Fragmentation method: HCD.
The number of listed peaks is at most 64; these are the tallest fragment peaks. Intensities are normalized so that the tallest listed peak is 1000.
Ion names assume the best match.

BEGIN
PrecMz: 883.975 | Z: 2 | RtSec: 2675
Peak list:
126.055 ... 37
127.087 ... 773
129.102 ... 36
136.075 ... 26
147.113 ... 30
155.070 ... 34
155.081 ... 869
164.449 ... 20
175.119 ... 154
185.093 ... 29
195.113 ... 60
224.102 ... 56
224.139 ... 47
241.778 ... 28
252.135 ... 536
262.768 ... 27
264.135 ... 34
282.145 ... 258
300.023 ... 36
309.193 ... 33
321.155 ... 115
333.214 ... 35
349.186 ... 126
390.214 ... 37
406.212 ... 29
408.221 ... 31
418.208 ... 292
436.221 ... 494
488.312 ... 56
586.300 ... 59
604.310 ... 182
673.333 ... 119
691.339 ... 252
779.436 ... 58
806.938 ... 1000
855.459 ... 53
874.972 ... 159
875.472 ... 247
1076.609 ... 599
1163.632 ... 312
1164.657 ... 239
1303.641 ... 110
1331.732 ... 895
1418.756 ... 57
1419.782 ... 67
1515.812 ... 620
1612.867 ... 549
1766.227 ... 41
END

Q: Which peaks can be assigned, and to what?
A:
806.94	y15(2+)
1331.73	y12
155.08	b2
127.09	a2
1515.81	y14
1076.61	y9
1612.87	y15
252.14	b3
436.22	b5
1163.63	y10
418.21	b5-H2O
282.15	internal-PPS
691.34	b8
875.47	precursor-H2O(2+) isotope
604.31	b7
874.97	precursor-H2O(2+)
175.12	y1
349.19	b4
673.33	b8-H2O
195.11	internal-PP
586.30	b7-H2O
779.44	y6
1418.76	y13
855.46	y16(2+)
224.14	a3
264.14	internal-PPS-H2O
408.22	a5
185.09	internal-PS
136.08	immonium Y

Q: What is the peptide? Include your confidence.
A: GPPPSPASPSIQYSILR
ID confidence: 0.99
Competing matches: n/a